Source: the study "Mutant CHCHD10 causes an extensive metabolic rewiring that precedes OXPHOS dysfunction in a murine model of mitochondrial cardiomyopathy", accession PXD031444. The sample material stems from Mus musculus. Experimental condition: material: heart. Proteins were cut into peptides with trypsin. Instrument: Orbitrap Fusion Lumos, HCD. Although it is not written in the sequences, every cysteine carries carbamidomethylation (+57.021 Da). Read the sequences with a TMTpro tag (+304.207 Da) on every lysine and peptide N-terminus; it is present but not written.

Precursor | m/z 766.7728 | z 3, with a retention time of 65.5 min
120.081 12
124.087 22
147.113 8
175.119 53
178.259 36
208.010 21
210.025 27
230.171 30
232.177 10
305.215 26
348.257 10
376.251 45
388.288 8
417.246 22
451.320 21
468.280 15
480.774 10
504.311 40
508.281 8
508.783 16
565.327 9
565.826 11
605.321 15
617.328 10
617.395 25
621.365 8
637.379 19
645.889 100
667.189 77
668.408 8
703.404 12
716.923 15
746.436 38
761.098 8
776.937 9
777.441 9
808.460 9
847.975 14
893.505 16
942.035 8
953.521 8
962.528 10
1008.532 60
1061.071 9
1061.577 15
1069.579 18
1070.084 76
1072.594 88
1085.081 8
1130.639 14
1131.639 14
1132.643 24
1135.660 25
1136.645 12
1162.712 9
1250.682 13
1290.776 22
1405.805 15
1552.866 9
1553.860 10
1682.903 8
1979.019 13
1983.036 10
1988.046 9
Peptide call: AQLEFN(deam)QIKAEIER (very high, 99%)
Elemental formula: C90[13C]14H170N22[15N]4O31; Precursor error: +3.9 ppm; Cleavages seen: 10 of 13; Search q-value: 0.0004; Residues the ladder does not order: I8-K9, A10-E11, I12-E13
Peak identities: immonium F (120.081); y1 (175.119); tag ion (305.215); a1 (348.257); b1 (376.251); y3 (417.246); b2 (504.311); y5 (617.328); b3 (617.395); y8-17^2+ (637.379); y8^2+ (645.889); y9^2+ (703.404); b4 (746.436); p-17^3+ (761.098); y10^2+ (776.937); y10^2+ 13C (777.441); b5 (893.505); y13-17^2+ (953.521); b6 (1008.532); y7 (1162.712); y8 (1290.776); y9 (1405.805); y10 (1552.866); y10 13C (1553.860)